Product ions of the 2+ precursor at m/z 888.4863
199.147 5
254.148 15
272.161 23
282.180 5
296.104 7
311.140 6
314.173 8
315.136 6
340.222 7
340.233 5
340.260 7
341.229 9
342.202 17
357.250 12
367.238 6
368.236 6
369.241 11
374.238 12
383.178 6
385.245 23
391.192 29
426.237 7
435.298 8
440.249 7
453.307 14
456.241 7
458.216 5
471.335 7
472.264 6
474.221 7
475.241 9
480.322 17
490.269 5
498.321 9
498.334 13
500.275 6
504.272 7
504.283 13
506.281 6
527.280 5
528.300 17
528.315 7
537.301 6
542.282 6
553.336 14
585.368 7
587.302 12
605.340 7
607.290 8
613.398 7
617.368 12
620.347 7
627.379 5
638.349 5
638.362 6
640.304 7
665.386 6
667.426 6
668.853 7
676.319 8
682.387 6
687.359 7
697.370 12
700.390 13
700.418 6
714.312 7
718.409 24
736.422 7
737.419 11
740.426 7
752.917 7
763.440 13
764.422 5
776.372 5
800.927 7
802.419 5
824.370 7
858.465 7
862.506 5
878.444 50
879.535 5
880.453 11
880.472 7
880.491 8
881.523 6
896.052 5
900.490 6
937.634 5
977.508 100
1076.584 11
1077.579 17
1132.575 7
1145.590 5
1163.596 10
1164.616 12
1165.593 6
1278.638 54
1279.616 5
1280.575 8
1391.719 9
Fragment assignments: y3 (391.192), y4 (504.283), y5 (617.368), y6 (718.409), y7 (878.444), y8 (977.508), y9 (1076.584), y10 (1163.596), y11 (1278.638), y12 (1391.719), y13 2+ (752.917), b3 (272.161), b4 (385.245), b5 (498.334), b7 (700.390), y10-H2O (1145.590), y12-H2O 2+ (687.359), y14-NH3 2+ (800.927), b3-H2O (254.148), b4-H2O (367.238), b5-H2O (480.322), b7-H2O (682.387), a4 (357.250), LLI internal (340.260), LID internal (342.202)
Possible peptides:
  GTLLIDSVVC[Carbamidomethyl]TLLSER - 99%
Modified residues: carbamidomethylation on C10
Explained intensity: 47%
Cleavages seen: 11 of 15
Order taken from the database: G1-L3, S14-R16

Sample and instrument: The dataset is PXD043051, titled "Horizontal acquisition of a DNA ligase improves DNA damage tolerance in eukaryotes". The sample originates from Adineta vaga. Digestion enzyme: trypsin. The spectra were recorded on timsTOF Pro.